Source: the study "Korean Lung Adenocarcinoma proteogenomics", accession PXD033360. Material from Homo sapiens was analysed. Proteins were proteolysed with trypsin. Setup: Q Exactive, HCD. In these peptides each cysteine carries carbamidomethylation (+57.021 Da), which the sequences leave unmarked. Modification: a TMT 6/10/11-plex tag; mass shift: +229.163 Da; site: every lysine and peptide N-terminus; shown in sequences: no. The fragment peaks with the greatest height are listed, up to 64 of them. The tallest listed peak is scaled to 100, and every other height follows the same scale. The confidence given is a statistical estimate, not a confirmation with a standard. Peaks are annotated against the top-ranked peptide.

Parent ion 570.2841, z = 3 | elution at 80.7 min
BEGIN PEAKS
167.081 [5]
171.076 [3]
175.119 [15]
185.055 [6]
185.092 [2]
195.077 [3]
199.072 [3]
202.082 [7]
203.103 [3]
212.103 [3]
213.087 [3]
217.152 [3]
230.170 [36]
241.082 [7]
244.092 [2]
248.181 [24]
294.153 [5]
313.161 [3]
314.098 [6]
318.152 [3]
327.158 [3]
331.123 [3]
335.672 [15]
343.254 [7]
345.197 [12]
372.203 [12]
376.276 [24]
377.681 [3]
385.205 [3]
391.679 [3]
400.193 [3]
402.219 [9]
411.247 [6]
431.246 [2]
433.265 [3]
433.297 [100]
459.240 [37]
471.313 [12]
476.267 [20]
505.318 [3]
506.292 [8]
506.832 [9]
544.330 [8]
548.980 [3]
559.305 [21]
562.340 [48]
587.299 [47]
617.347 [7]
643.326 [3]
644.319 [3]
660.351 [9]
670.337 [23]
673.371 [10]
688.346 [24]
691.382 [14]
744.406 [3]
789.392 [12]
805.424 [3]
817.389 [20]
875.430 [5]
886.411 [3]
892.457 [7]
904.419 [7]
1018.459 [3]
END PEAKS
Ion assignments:
376.276 y1
433.297 y2
217.152 y2^2
562.340 y3
691.382 y4
805.424 y5
892.457 y6
345.197 b1
402.219 b2
459.240 b3
587.299 b4
688.346 b5
817.389 b6
904.419 b7
1018.459 b8
544.330 y3-18
673.371 y4-18
875.430 y6-17
670.337 b5-18
886.411 b7-18
431.246 a3
559.305 a4
660.351 a5
789.392 a6
202.082 int SN
244.092 int NE
331.123 int ESN
230.170 cleaved tag
Sequence: DGGQTESNEEGK (confidence 99%)
Chemical formula: C63[13C]8H115N17[15N]2O29 | Mass error: -0.7 ppm | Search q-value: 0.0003 | From protein: Ubiquitin-associated protein 2-like (UBAP2L, Q14157) | Location: 110-121 | Species: Homo sapiens | Measured neutral mass: 1707.830 Da